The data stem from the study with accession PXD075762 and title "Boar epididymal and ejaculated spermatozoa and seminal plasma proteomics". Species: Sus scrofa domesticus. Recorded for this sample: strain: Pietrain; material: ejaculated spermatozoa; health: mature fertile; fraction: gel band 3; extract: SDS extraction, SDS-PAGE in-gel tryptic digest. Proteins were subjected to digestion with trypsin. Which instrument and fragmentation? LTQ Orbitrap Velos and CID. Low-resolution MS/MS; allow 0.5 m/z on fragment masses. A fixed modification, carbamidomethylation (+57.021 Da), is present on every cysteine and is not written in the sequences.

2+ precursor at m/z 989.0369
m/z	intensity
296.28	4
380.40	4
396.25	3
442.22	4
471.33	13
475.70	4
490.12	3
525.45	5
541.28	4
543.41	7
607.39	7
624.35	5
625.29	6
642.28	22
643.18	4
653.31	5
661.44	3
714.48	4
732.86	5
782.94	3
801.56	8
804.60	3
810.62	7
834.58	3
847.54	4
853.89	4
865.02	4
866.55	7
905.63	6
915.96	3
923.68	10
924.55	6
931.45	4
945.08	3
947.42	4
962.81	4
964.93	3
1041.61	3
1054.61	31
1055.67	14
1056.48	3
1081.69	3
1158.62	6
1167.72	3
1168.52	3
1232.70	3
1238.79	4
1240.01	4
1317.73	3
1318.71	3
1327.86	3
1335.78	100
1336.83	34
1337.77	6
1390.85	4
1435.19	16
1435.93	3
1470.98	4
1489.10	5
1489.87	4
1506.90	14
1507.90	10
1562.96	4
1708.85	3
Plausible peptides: {"TPSEQVPALGPVSGSVPLNK": "90%"}
Modified residues: none | Error: +0.7 ppm | Matched intensity: 70% | Bonds covered: 9 of 19 | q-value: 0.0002 | Measured neutral mass: 1976.059 Da
Peak identities: y4 471.33, b5-H2O 525.45, b5 543.41, b6-H2O 624.35, b6-NH3 625.29, b6 642.28, b6 isotope 643.18, y7 714.48, y8 801.56, b8 810.62, b9-H2O 905.63, b9 923.68, b9 isotope 924.55, y11 1054.61, y11 isotope 1055.67, b12-H2O 1158.62, y12 1167.72, y13 1238.79, y14-H2O 1317.73, y14 1335.78, y14 isotope 1336.83, b15-NH3 1390.85, y15 1435.19, b16 1506.90, b16 isotope 1507.90, y16 1562.96